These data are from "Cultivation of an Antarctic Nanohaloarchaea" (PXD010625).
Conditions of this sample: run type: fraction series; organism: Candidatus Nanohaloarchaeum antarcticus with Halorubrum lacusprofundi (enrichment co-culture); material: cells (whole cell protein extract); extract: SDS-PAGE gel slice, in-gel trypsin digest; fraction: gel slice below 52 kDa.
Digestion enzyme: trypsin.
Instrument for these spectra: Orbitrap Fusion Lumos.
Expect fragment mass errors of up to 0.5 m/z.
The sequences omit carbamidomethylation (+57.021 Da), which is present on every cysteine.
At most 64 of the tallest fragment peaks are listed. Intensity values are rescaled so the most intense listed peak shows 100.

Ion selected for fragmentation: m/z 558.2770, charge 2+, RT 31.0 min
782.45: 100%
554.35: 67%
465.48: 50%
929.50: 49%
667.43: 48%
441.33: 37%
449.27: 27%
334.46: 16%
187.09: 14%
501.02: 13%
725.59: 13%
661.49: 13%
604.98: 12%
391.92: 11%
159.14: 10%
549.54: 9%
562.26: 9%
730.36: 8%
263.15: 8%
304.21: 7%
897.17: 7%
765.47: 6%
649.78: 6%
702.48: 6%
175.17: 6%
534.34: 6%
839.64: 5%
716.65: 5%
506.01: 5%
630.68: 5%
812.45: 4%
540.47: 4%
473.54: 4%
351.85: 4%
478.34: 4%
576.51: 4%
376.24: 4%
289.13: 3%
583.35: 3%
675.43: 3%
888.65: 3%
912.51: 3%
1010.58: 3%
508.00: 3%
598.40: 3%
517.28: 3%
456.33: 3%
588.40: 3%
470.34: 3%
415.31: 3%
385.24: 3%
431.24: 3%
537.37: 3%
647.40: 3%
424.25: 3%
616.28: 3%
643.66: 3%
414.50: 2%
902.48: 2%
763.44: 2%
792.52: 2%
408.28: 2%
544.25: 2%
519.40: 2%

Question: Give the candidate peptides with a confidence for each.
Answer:
  DAFDIIHER (confident)

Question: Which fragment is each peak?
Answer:
  159.14 a2
  175.17 y1
  187.09 b2
  304.21 y2
  334.46 y5(2+)
  391.92 y6(2+)
  424.25 y3-17
  431.24 b4-18
  441.33 y3
  449.27 b4
  465.48 y7(2+)
  501.02 y8(2+)
  534.34 a5
  537.37 y4-17
  544.25 b5-18
  549.54 parent-18(2+)
  554.35 y4
  562.26 b5
  647.40 a6
  667.43 y5
  675.43 b6
  765.47 y6-17
  782.45 y6
  812.45 b7
  912.51 y7-17
  929.50 y7

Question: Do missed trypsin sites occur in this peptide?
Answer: None.

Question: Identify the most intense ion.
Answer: The ion at m/z 782.45 is y6, corresponding to the last 6 residues (DIIHER), charge 1+.

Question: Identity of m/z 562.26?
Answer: Ion b5 is the peak at m/z 562.26: the first 5 residues (DAFDI), charge 1+.

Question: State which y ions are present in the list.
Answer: y1, y2, y3, y4, y5, y6, y7 and y8.